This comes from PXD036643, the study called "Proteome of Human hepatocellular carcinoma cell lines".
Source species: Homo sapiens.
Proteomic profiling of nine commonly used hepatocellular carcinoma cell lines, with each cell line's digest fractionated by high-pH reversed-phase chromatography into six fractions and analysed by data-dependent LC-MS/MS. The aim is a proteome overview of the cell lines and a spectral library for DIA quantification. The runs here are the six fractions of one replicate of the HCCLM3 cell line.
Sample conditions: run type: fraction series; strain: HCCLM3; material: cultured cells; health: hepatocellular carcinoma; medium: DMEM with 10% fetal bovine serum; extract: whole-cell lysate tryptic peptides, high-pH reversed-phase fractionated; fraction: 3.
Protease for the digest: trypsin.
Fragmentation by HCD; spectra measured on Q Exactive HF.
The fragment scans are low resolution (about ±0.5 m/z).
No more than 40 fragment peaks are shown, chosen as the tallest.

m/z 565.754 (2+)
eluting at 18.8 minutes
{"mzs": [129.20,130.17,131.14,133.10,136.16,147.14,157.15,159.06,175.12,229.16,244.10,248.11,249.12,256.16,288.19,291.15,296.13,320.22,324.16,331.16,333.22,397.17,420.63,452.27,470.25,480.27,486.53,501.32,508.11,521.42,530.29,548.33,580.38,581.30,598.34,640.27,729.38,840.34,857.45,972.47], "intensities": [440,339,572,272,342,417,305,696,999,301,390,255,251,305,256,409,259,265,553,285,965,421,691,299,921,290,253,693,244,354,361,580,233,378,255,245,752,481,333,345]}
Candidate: ASDQMQHWK
Confidence: confident
Other contenders: -
Molecular formula: C48H71N15O15S | Matched intensity: 35% | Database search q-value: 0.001 | Taxon: Homo sapiens | Measured neutral mass: 1129.493 Da | Stretches of unproven order: none
Peaks accounted for:
m/z 129.20: y1-H2O
m/z 131.14: a2
m/z 147.14: y1
m/z 256.16: b3-H2O
m/z 333.22: y2
m/z 452.27: y3-H2O
m/z 470.25: y3
m/z 530.29: y8++
m/z 598.34: y4
m/z 729.38: y5
m/z 857.45: y6
m/z 972.47: y7